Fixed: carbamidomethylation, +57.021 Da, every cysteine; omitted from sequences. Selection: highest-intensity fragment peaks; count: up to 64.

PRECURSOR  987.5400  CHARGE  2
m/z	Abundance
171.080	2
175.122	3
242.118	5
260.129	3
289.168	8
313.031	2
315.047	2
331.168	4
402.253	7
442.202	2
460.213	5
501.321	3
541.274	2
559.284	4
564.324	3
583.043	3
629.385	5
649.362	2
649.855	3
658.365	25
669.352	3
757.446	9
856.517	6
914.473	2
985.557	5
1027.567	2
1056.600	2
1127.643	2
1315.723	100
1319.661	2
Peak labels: 175.122 [y1], 242.118 [STA-H2O internal], 260.129 [STA internal], 289.168 [y2], 331.168 [STAA internal], 402.253 [y3], 501.321 [y4], 564.324 [y10 2+], 629.385 [y5], 649.362 [y12-H2O 2+], 649.855 [y12-NH3 2+], 658.365 [y12 2+], 757.446 [y6], 856.517 [y7], 985.557 [y8], 1056.600 [y9], 1127.643 [y10], 1315.723 [y12]
Match: IELFRSTAAEVQQVLNR
P(correct): 0.99
Chemical formula: C86H144N26O27
Calculated monoisotopic mass: 1973.0694 Da
Bonds covered: 11 of 16

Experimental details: Source species: Homo sapiens. Spectra were acquired by HCD fragmentation.